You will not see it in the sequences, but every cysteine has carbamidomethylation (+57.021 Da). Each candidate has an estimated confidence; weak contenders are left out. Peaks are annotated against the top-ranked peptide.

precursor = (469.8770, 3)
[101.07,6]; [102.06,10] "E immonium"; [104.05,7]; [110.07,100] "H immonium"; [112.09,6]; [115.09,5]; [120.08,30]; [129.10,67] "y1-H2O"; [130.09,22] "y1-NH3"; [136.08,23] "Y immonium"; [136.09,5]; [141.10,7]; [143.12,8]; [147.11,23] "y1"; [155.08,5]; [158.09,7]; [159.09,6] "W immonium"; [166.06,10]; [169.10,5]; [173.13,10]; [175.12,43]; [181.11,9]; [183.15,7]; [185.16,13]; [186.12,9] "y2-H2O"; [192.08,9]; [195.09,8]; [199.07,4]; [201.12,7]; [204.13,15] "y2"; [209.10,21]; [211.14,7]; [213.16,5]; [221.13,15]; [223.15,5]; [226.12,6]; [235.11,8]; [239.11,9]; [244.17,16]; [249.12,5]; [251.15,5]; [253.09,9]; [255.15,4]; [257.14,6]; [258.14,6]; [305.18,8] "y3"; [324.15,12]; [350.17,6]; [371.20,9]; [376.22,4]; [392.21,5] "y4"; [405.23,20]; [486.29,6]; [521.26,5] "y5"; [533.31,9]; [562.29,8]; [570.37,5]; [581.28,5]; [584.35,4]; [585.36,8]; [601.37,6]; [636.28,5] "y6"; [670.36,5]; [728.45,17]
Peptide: IWHDGYDESTGK (almost certain)
Modifications: none
Monoisotopic mass: 1406.6103 Da
Mass error: -0.8 ppm
Share of listed intensity explained: 39%
Backbone bonds with an ion: 6 of 11
Protein match: lytic cellulose monooxygenase (C4-dehydrogenating) (NCU07974, Q7SAR4)
Order taken from the database: I1-Y6

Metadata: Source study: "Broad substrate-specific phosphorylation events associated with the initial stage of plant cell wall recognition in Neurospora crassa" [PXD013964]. Biological source: Neurospora crassa. Recorded for this sample: strain: FGSC 2489; genotype: wild type; medium: Vogel's salts, pre-grown on 2% sucrose; treatment: D-galacturonic acid + L-rhamnose; dose: 1 mM each; time: 2 minute. Digestion: trypsin. The measurements were made on Q Exactive.